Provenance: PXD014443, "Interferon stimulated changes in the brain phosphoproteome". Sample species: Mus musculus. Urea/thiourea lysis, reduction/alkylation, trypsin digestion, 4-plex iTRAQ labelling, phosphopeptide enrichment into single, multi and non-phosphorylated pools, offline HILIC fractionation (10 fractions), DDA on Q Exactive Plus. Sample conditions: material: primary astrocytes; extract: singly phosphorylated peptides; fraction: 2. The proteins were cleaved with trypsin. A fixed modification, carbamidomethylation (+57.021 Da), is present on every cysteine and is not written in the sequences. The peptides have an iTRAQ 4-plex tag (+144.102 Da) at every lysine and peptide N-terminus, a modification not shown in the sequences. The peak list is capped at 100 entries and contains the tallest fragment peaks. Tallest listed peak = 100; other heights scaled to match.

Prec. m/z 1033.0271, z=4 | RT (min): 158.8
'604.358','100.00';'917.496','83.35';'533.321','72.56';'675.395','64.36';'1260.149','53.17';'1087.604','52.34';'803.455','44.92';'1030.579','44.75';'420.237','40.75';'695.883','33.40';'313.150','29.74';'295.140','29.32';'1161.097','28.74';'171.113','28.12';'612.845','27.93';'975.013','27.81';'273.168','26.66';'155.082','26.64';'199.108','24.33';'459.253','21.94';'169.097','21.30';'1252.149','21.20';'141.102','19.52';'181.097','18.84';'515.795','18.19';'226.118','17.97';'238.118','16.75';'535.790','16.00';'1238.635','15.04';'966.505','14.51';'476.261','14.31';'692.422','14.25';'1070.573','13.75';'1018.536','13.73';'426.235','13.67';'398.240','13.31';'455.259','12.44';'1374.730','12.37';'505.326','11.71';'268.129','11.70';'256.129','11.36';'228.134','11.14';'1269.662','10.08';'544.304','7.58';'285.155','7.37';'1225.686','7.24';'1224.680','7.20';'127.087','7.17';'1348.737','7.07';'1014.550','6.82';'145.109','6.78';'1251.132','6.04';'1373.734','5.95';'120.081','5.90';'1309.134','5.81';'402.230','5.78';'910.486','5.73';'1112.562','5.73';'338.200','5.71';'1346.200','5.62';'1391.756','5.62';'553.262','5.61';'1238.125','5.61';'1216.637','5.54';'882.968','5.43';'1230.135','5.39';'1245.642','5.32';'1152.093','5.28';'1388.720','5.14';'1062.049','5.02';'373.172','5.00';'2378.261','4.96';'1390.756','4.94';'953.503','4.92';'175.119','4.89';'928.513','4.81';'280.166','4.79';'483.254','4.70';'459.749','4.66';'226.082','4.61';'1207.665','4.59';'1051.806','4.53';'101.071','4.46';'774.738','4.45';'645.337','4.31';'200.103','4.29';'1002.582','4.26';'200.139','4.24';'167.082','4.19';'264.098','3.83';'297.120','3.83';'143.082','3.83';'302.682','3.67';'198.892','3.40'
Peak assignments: {"y1 +R": 175.119, "y4 +PFG": 476.261, "y9": 1014.550, "y11 +PL": 1224.680, "y11²⁺": 612.845, "y25²⁺": 1309.134, "b1 +Q": 273.168, "b2 +F": 420.237, "b3 +I": 533.321, "b4 +A": 604.358, "b5 +A": 675.395, "b6 +Q": 803.455, "b7 +N": 917.496, "b8 +L": 1030.579, "b9 +G": 1087.604, "y8-NH3": 910.486, "y8-H2O²⁺": 455.259, "y11-NH3": 1207.665, "y13-H3PO4": 1390.756, "y13-H3PO4²⁺": 695.883, "y17-H3PO4²⁺": 882.968, "y19-H3PO4²⁺": 975.013, "y20-H3PO4²⁺": 1018.536, "y21-H3PO4²⁺": 1062.049, "y22-H3PO4²⁺": 1112.562, "y23-H3PO4²⁺": 1161.097, "y25-H3PO4²⁺": 1260.149, "y28-H3PO4²⁺": 1388.720, "b2-H2O": 402.230, "b9-NH3": 1070.573, "a3": 505.326, "a8": 1002.582, "int(GP-CO)": 127.087, "int(PA-CO)": 141.102, "int(AA)": 143.082, "int(GP)": 155.082, "int(PA)": 169.097, "int(LG)": 171.113, "int(PT-H2O)": 181.097, "int(PT)": 199.108, "int(AQ)": 200.103, "int(NL-CO)": 200.139, "int(GPA)": 226.118, "int(NL)": 228.134, "int(PAS-H2O)": 238.118, "int(PAS)": 256.129, "int(NLG)": 285.155, "int(GPAS)": 313.150, "int(PTSS)": 373.172, "int(PASGL)": 426.235, "immonium Q": 101.071, "immonium F": 120.081, "cleaved tag": 145.109, "y11 iso1": 1225.686, "y13-H3PO4 iso1": 1391.756}
Shortlist:
#1 QFIAAQNLGPASGLPTPTSSPSSSSLPS(ph)PLSPTPRPFGR | 95%
Mods: phosphorylation on S28 | Molecular formula: C177[13C]3H287N49[15N]O59P | Calculated mass: 4128.0803 Da | Precursor mass error: -0.2 ppm | Explained intensity: 77% | Bonds covered: 14 of 38 | Observed mass: 4128.079 Da